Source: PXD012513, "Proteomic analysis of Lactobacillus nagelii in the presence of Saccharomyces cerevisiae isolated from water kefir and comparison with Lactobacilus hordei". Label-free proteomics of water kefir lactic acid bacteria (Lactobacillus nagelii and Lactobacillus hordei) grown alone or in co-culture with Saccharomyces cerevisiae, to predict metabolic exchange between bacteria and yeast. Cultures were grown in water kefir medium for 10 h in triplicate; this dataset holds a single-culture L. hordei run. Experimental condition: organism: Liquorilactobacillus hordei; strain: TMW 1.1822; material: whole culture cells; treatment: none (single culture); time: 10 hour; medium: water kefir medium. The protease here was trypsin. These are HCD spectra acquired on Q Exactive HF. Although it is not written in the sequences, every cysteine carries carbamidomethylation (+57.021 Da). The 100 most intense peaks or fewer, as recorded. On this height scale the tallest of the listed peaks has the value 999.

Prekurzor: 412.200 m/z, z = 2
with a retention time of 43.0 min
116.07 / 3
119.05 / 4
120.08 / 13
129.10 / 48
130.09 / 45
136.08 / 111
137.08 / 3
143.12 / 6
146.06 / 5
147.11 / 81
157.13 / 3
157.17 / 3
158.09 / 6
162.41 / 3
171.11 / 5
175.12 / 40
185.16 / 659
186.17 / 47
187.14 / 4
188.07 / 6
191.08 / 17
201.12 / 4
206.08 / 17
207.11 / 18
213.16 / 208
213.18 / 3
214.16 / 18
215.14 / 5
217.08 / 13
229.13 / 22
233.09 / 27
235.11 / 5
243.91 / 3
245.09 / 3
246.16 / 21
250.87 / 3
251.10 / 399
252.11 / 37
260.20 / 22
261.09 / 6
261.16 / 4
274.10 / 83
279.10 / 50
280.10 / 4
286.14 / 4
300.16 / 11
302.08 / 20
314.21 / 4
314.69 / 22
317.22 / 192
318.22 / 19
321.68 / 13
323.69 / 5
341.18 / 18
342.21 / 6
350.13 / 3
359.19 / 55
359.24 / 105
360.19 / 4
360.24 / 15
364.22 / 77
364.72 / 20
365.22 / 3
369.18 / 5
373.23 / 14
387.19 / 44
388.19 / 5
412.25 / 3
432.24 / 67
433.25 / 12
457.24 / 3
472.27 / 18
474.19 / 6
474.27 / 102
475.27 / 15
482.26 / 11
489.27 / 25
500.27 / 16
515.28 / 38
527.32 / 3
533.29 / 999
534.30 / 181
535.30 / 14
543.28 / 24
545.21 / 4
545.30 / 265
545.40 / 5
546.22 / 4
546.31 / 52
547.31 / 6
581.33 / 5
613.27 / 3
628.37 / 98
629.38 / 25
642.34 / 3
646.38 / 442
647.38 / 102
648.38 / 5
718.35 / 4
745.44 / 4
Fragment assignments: 175.12 -> y(1), 246.16 -> y(2), 359.24 -> y(3), 474.27 -> y(4), 545.30 -> y(5), 279.10 -> b(2), 350.13 -> b(3), 158.09 -> y(1)-NH3, 229.13 -> y(2)-NH3, 342.21 -> y(3)-NH3, 457.24 -> y(4)-NH3, 261.09 -> b(2)-H2O, 251.10 -> a(2), 300.16 -> int(ADI), 136.08 -> Y immonium, 137.08 -> Y immonium isotope, 252.11 -> a(2) isotope, 280.10 -> b(2) isotope, 360.24 -> y(3) isotope, 475.27 -> y(4) isotope, 546.31 -> y(5) isotope, 547.31 -> y(5) 2nd isotope
Best hit: DYADIAR 0.99
PTMs: none
Backbone bonds with an ion: 5 of 6
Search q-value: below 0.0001
Organism: Liquorilactobacillus hordei
Precursor neutral mass: 822.385 Da
Order taken from the database: D1-Y2